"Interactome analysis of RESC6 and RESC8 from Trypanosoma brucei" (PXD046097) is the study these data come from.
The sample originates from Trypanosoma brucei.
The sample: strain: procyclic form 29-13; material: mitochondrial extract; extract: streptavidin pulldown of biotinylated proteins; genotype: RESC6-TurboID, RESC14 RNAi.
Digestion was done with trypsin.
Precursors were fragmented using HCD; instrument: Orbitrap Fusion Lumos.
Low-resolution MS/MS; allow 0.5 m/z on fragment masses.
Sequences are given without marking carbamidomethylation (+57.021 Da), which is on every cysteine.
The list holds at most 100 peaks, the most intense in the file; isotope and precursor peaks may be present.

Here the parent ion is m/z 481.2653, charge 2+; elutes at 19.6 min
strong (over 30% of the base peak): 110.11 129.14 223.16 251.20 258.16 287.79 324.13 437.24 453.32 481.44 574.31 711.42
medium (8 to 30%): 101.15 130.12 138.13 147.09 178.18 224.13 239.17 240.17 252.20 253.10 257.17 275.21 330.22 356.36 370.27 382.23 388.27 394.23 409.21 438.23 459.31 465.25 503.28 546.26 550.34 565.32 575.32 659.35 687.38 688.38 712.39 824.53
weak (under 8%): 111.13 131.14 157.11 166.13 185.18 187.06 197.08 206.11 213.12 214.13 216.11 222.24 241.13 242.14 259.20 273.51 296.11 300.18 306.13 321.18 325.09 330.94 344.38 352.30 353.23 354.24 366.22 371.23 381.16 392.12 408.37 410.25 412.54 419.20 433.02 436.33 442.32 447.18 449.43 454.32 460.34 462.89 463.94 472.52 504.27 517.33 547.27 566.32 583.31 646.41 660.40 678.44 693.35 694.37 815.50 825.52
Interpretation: HIHDAIQK [0.99]
Mods: none; Molecular formula: C42H68N14O12; Error: +2.0 ppm; Explained intensity: 45%; Cleavages seen: 6 of 7; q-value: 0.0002; Source protein: 73 kDa paraflagellar rod protein (PFRC, Q26789); Residues: 282-289; Measured neutral mass: 960.516 Da
Assigned peaks: [(147.09, "y1"), (275.21, "y2"), (459.31, "y4"), (574.31, "y5"), (711.42, "y6"), (356.36, "y6^2"), (824.53, "y7"), (251.20, "b2"), (503.28, "b4"), (687.38, "b6"), (815.50, "b7"), (129.14, "y1-H2O"), (257.17, "y2-H2O"), (258.16, "y2-NH3"), (442.32, "y4-NH3"), (694.37, "y6-NH3"), (223.16, "a2"), (546.26, "a5"), (659.35, "a6"), (287.79, "y5^2 or b5^2"), (370.27, "b3-H2O or y3-H2O"), (388.27, "b3 or y3"), (460.34, "y4 isotope"), (504.27, "b4 isotope"), (575.32, "y5 isotope"), (688.38, "b6 isotope"), (712.39, "y6 isotope"), (825.52, "y7 isotope")]